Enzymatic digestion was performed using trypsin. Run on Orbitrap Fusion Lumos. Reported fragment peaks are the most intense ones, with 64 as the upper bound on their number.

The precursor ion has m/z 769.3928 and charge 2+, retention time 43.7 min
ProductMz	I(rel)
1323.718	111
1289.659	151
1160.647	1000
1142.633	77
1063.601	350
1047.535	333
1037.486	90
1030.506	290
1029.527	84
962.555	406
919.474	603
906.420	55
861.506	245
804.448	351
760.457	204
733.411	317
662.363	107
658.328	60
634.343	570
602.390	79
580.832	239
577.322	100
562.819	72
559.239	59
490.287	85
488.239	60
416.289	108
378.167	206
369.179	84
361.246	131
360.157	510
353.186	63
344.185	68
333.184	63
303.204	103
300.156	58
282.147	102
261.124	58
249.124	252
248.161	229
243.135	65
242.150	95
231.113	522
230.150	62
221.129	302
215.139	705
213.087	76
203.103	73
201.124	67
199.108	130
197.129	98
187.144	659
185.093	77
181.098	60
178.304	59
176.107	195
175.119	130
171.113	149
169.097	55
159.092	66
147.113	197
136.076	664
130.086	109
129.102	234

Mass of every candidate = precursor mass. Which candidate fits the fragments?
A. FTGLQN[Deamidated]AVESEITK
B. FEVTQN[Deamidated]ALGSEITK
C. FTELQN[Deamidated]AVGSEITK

C - FTELQN[Deamidated]AVGSEITK. b and y ions matched to peaks: 7 for A, 6 for B and 13 for C.

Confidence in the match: confident, 99%
Fragment assignments:
129.102 y1-H2O
130.086 y1-NH3
147.113 y1
171.113 int AV
187.144 int IT-CO
197.129 int IT-H2O
215.139 int IT
221.129 a2
230.150 y2-H2O
231.113 b2-H2O
242.150 int LQ
243.135 int EL
248.161 y2
249.124 b2
344.185 int TEL
360.157 b3-H2O
361.246 y3
378.167 b3
490.287 y4
577.322 y5
634.343 y6
733.411 y7
804.448 y8
919.474 y9
1029.527 y10-H2O
1030.506 y10-NH3
1047.535 y10
1289.659 y12